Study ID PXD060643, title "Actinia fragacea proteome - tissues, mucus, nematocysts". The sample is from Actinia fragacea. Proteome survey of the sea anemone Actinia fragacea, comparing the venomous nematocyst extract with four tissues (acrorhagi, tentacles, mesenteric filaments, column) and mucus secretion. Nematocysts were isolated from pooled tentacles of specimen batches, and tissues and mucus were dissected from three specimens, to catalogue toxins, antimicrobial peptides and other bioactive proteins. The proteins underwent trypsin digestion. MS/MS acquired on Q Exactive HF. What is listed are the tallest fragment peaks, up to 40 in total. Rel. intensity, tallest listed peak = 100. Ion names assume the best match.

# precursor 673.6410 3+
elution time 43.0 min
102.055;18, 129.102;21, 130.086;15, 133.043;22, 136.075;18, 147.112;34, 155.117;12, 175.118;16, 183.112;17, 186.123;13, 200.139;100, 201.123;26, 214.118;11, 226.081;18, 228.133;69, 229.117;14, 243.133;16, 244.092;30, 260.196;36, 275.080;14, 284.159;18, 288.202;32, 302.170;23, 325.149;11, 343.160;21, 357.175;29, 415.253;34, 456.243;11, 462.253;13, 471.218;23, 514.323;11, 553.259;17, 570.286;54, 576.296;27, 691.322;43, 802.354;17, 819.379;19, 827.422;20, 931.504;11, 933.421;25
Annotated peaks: 147.112 = y1, 260.196 = y2, 462.253 = y4, 576.296 = y5, 691.322 = y6, 819.379 = y7, 933.421 = y8, 228.133 = b2, 357.175 = b3, 471.218 = b4, 570.286 = b5, 129.102 = y1-H2O, 130.086 = y1-NH3, 802.354 = y7-NH3, 553.259 = b5-NH3, 200.139 = a2, 186.123 = NV-CO internal, 201.123 = DL-CO internal, 214.118 = NV internal, 226.081 = EN-H2O internal, 229.117 = DL internal, 243.133 = LE internal, 244.092 = EN internal, 275.080 = NC(+57.02) internal, 325.149 = ENV-H2O internal, 343.160 = ENV internal, 456.243 = LENV internal, 102.055 = Imm-E, 133.043 = Imm-C(cam)
First choice: NLENVIENC(+57.02)NQDNSDLK, probability 99%
PTMs: carbamidomethylation on C9 | Chemical formula: C80H131N25O34S | Precursor neutral mass: 2017.901 Da